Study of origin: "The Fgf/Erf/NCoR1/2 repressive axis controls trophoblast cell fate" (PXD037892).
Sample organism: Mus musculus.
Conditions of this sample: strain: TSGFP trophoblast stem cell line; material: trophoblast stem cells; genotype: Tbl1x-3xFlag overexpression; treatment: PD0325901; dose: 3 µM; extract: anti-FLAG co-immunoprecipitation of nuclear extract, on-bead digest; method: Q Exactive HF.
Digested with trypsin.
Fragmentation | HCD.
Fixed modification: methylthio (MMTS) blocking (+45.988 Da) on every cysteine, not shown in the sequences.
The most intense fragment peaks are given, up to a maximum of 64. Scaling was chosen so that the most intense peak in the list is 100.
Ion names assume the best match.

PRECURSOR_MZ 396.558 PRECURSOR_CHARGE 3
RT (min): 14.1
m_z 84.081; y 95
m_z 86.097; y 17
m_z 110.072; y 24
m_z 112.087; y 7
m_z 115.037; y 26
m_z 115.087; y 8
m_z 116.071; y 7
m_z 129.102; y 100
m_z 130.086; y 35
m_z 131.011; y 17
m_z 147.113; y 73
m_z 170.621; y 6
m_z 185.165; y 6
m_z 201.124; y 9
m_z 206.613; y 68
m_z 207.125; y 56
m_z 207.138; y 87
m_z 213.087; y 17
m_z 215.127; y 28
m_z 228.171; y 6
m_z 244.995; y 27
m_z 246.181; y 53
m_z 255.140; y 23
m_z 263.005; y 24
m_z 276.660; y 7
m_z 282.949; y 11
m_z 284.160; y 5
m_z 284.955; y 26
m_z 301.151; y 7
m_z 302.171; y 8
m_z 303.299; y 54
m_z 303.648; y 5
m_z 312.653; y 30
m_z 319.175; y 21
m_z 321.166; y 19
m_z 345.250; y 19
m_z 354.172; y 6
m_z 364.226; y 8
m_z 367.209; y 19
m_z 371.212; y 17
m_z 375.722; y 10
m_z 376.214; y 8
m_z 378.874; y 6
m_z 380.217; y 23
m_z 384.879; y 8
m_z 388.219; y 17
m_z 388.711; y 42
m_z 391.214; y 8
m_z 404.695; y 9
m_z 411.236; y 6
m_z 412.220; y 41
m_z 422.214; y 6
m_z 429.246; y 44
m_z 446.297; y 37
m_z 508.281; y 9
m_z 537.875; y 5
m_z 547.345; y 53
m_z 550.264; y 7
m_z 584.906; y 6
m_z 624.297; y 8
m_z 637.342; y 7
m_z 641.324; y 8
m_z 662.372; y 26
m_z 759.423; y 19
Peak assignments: 84.081: imm(K-NH3), 129.102: b2++, 130.086: y1-NH3, 147.113: y1, 201.124: TV internal, 206.613: b4-NH3++, 213.087: DP internal, 215.127: b4++, 228.171: y2-H2O, 246.181: y2, 255.140: b5-NH3++, 284.160: TTV-H2O internal, 301.151: KGD internal, 302.171: TTV internal, 312.653: b6-NH3++, 321.166: b6++, 345.250: y3, 371.212: y7-H2O++, 380.217: y7++, 411.236: b4-H2O, 412.220: b4-NH3, 422.214: b8++, 429.246: b4, 446.297: y4, 547.345: y5, 624.297: b6-NH3, 641.324: b6, 662.372: y6, 759.423: y7
Peptide call: KKGDPDTTVVK (confident)
Mods: none; Intensity explained: 59%; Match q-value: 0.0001; Species: Mus musculus; Precursor neutral mass: 1186.652 Da